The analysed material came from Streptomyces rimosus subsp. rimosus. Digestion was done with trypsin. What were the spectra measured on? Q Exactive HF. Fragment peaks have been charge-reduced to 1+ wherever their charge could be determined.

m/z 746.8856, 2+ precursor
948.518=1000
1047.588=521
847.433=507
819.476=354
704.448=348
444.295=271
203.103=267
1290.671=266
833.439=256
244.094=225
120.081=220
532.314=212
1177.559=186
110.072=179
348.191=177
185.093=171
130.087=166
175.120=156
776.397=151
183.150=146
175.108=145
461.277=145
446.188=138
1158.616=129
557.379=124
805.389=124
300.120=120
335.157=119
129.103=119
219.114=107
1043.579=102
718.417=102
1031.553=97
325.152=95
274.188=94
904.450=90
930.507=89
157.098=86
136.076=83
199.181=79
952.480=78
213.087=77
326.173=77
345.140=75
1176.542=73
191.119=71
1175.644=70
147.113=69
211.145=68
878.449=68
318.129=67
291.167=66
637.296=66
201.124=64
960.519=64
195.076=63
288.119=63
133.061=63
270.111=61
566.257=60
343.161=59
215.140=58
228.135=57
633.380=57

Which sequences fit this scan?
#1 TTDQVEDFIGIVR | confident, 99%

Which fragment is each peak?
immonium F	120.081
a2	175.108
y1	175.120
b2-H2O	185.093
b2	203.103
QV internal	228.135
DQ internal	244.094
y2	274.188
b3-H2O	300.120
b3	318.129
DQV internal	343.161
TDQ internal	345.140
y4	444.295
b4	446.188
y5	557.379
y6	704.448
y7	819.476
y8-H2O	930.507
y8	948.518
y9	1047.588
y10-NH3	1158.616
y10	1175.644
y11	1290.671